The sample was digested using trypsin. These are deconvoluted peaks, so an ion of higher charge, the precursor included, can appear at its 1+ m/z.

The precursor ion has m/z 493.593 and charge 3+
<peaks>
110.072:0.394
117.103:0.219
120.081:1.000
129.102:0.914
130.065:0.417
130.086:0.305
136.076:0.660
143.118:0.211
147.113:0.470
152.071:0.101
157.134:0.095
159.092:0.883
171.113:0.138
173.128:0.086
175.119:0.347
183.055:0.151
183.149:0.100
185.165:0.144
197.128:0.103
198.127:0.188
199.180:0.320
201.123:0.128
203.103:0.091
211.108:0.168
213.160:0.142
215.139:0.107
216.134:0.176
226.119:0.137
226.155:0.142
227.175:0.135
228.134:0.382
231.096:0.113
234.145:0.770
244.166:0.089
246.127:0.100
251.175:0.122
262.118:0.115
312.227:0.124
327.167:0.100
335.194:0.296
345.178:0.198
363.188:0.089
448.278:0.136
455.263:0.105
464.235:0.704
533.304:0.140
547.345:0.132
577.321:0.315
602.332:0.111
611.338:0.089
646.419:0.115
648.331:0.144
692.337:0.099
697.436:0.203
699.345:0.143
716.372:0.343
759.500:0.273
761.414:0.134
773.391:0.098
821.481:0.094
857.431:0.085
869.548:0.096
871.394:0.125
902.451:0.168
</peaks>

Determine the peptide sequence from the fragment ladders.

The uncharged mass of the precursor at m/z 493.593 (3+) is 1477.757 Da.

y series | from C-terminus | start H2O + H+ (19.018):
y1 147.113: +128.095 = K
y2 234.145: +87.032 = S
y3 363.188: +129.043 = E
y4 464.235: +101.047 = T
y5 577.321: +113.086 = L/I
Mass difference, last y ion to MH+: 901.44 = a gap, not read here

b series, read from the N-terminus, starting from a proton (1.007):
b2 226.155: +225.148 = a gap that may be K + P (this step gives no order)
b4 455.263: +229.108 = a gap that may be Q + T (this step gives no order)
b5 602.332: +147.069 = F
b6 716.372: +114.040 = N
b7 902.451: +186.079 = W

Together the steps give <gap 225.148><gap 229.108>FNWLTESK, with each open stretch written as its mass. L = Leu or Ile.

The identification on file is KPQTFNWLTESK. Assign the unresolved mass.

225.148 Da is KP, whose residues add up to 225.148.
229.108 Da is QT, whose residues add up to 229.106.
Calculated mass 1477.757 Da; observed 1477.757 Da.

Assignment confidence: very high
Fragment matches: imm F at 120.081, y1-H2O at 129.102, y1-NH3 at 130.086, y1 at 147.113, imm W at 159.092, LT-H2O internal at 197.128, TE-CO internal at 203.103, LT internal at 215.139, y2-H2O at 216.134, PQ internal at 226.119, b2 at 226.155, b4++ at 228.134, TE internal at 231.096, y2 at 234.145, FN internal at 262.118, PQT internal at 327.167, y3-H2O at 345.178, y3 at 363.188, b4 at 455.263, y4 at 464.235, y5 at 577.321, b5 at 602.332, b6-NH3 at 699.345, b6 at 716.372, b7 at 902.451